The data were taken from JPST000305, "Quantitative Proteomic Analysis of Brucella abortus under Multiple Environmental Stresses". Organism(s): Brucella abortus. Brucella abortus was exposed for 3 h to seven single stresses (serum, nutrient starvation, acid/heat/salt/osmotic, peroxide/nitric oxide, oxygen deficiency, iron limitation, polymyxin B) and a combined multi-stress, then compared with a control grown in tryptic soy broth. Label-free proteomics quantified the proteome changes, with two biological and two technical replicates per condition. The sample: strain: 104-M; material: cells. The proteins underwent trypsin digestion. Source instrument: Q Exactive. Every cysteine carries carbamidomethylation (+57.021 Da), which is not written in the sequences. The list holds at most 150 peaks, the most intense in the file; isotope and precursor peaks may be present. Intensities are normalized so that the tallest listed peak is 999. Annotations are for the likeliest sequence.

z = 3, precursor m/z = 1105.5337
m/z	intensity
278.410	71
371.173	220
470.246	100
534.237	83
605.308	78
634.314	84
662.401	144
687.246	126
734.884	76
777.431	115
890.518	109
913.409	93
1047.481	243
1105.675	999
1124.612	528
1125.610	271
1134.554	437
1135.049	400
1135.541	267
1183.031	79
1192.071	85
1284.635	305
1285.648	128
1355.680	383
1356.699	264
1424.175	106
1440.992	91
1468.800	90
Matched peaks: 470.246 b_4, 534.237 PCLY internal, 634.314 y_11-NH3++, 662.401 y_6, 687.246 PGNCEE internal, 734.884 y_13++, 777.431 y_7, 890.518 y_8, 1047.481 b_10, 1124.612 y_10, 1125.610 y_10 iso1, 1134.554 y_20++, 1135.049 y_20++ iso1, 1135.541 y_20++ iso2, 1284.635 y_11, 1285.648 y_11 iso1, 1355.680 y_12, 1468.800 y_13
Proposed peptide: VPCLYGGSVNPGNCEELIACPHIDGLFIGR - 90%
Modifications: only the fixed ones | Calculated mass: 3313.5682 Da | Explained intensity: 65% | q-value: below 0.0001 | Source protein: L-erythrulose-1-phosphate isomerase (eryH, P0C119) | Position in protein: 205-234 | Protein's organism: Brucella abortus | Observed mass: 3313.579 Da | Order taken from the database: V1-L4, Y5-N10, P11-L17, P21-H22, G25-R30